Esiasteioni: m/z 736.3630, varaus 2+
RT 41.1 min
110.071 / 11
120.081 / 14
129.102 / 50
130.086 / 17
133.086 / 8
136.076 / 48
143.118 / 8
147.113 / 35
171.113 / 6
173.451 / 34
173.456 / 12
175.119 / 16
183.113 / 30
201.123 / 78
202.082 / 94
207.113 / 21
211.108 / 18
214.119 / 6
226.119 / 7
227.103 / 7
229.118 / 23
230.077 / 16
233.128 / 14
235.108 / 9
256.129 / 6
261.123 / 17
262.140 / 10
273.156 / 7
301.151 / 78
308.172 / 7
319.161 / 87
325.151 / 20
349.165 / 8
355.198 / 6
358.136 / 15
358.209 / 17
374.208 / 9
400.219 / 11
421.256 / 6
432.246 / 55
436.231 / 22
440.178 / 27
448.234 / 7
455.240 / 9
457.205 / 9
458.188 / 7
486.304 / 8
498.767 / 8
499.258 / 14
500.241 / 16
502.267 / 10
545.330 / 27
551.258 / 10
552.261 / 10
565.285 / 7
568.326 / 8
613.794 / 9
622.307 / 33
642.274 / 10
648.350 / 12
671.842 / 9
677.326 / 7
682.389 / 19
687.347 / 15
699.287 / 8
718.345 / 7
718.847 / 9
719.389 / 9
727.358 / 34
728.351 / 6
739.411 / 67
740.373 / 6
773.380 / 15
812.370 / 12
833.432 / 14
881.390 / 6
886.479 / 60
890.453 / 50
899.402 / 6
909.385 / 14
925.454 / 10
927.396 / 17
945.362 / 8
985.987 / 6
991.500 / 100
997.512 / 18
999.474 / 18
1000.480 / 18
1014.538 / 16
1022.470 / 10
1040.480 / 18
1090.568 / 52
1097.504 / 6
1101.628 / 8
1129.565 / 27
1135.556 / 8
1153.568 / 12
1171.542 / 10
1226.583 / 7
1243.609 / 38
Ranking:
- EVNDQFGHIIGDK, secure
Explained intensity: 60%
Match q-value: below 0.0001
Protein: diguanylate cyclase (SMUL_1950, A0AA86ALU5)
Taxon: Sulfurospirillum multivorans
Observed mass: 1470.711 Da
Stretches of unproven order: none
Labelled peaks: imm H at 110.071, imm F at 120.081, y1-H2O at 129.102, y1-NH3 at 130.086, internal-IG-CO at 143.118, y1 at 147.113, internal-IG at 171.113, a2 at 201.123, internal-ND-CO at 202.082, b2-H2O at 211.108, internal-VN at 214.119, b2 at 229.118, internal-ND at 230.077, y2 at 262.140, y3-H2O at 301.151, internal-GHI at 308.172, y3 at 319.161, b3-H2O at 325.151, internal-NDQ at 358.136, internal-GHII at 421.256, y4 at 432.246, b4-H2O at 440.178, internal-FGHI at 455.240, internal-VNDQ at 457.205, b4 at 458.188, y9-H2O++ at 498.767, y9-NH3++ at 499.258, y5 at 545.330, y10++ at 565.285, y11-NH3++ at 613.794, y11++ at 622.307, y12++ at 671.842, y6 at 682.389, p-H2O++ at 727.358, y7 at 739.411, y8 at 886.479, a8 at 899.402, b8-H2O at 909.385, b8 at 927.396, y9-NH3 at 997.512, y9 at 1014.538, b9-H2O at 1022.470, b9 at 1040.480, y10 at 1129.565, b10-H2O at 1135.556, b10 at 1153.568, y11-NH3 at 1226.583, y11 at 1243.609

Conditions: Species in the dataset: Sulfurospirillum multivorans and Sulfurospirillum cavolei NBRC 109482. Recorded for this sample: material: cells; extract: crude extract, short SDS gel cleanup. Protein cleavage by trypsin. The instrument in this experiment was Orbitrap Fusion; ions were fragmented by HCD.